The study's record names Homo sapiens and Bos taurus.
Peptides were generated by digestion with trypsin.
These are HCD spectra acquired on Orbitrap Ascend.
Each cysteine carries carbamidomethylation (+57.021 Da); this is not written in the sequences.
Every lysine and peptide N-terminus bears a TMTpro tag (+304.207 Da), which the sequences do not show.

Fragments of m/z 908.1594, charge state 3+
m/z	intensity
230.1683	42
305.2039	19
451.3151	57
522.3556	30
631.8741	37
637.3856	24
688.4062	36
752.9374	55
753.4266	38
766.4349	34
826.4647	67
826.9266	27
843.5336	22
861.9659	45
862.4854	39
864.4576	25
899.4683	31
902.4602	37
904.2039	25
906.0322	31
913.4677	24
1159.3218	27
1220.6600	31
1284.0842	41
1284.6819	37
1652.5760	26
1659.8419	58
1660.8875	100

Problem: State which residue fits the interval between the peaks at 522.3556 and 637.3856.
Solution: Difference 115.0300, in line with aspartate (D) (residue mass 115.0269).

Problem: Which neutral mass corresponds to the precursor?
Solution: Result 2721.456 Da; calc: (m/z − 1.00728) × 3.

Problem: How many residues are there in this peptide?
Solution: The peptide is 16 residues long.

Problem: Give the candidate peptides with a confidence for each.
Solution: {"SKGYAFIEFASFEDAK": "very strong"}

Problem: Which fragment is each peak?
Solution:
451.3151,y1
522.3556,y2
631.8741,b6^2
637.3856,y3
688.4062,b7^2
752.9374,b8^2
766.4349,y4
826.4647,b9^2

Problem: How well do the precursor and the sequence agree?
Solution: The theoretical m/z is 908.1685, which gives an error of -10.0 ppm.

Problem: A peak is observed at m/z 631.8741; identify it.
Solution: The peak at m/z 631.8741 is the ion b6^2, which here means the first 6 residues (SKGYAF), charge 2+.